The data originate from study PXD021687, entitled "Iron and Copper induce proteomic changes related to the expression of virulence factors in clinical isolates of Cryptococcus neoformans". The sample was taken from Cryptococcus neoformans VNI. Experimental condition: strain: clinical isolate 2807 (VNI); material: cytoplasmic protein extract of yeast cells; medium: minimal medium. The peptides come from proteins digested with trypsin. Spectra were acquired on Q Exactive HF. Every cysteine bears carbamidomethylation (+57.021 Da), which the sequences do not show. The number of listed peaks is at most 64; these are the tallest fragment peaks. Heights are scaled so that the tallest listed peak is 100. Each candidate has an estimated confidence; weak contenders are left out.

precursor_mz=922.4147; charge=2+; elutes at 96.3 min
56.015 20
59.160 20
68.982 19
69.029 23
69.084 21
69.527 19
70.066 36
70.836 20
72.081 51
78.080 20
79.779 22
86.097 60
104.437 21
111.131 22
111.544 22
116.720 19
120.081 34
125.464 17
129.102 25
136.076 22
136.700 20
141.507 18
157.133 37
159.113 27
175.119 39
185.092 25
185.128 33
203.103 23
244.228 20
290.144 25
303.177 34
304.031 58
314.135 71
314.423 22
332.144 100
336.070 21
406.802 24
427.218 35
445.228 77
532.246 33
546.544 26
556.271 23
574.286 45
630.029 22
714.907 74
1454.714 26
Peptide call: TTELFGFEVCQNDQR
P(correct): 90%
Mods: only the fixed ones
Chemical formula: C78H118N22O28S
Precursor mass error: -3.2 ppm
Source protein: Uncharacterized protein (CNAG_02526, J9VLE4)
Species: Cryptococcus neoformans
Assignments:
332.14: b3
445.23: b4
314.14: b3-H2O
86.10: Imm-L/I
72.08: Imm-V
574.29: b5-H2O
175.12: y1
427.22: b4-H2O
303.18: y2
120.08: Imm-F
532.25: y4
185.09: b2-H2O
203.10: b2